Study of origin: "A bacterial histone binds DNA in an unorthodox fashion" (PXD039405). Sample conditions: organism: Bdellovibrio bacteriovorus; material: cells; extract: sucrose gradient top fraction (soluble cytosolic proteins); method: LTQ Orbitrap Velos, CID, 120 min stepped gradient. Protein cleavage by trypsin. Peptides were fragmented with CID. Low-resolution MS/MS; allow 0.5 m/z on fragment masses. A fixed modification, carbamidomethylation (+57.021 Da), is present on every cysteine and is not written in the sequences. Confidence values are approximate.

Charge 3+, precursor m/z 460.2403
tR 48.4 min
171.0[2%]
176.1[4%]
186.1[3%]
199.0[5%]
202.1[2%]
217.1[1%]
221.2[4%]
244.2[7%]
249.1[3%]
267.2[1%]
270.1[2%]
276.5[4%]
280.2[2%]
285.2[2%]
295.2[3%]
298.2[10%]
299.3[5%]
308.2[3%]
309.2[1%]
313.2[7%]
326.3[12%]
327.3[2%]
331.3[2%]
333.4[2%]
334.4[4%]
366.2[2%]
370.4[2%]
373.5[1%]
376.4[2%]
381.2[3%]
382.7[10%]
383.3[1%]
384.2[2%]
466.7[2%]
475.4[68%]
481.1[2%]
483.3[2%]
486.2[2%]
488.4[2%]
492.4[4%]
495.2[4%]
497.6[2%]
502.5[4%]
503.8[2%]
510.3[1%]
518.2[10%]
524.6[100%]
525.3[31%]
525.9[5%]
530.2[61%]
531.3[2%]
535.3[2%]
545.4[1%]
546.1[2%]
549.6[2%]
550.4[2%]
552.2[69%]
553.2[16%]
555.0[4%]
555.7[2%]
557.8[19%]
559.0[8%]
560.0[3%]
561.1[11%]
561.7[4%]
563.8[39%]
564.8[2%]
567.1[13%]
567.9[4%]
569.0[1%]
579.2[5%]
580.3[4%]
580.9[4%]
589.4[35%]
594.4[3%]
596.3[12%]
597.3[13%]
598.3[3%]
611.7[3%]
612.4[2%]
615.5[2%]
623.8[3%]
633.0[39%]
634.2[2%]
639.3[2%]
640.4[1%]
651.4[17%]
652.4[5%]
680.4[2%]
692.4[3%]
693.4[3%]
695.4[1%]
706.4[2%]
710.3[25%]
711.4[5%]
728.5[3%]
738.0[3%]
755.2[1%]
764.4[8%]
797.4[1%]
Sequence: GGSEVGQLVGNHPK
P(correct): 99%
Chemical formula: C58H95N19O20; Cleavages seen: 11 of 13; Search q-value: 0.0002; Neutral mass: 1377.699 Da
Identified fragments: 244.2 is y2, 298.2 is y8^3+, 326.3 is y6^2+, 331.3 is b4, 381.2 is y3, 382.7 is y7^2+, 475.4 is y9^2+, 495.2 is y4, 524.6 is y10^2+, 552.2 is y5, 553.2 is y5 isotope, 589.4 is y11^2+, 597.3 is b7-18, 598.3 is b7-18 isotope, 633.0 is y12^2+, 651.4 is y6, 652.4 is y6 isotope, 710.3 is b8-18, 711.4 is b8-18 isotope, 764.4 is y7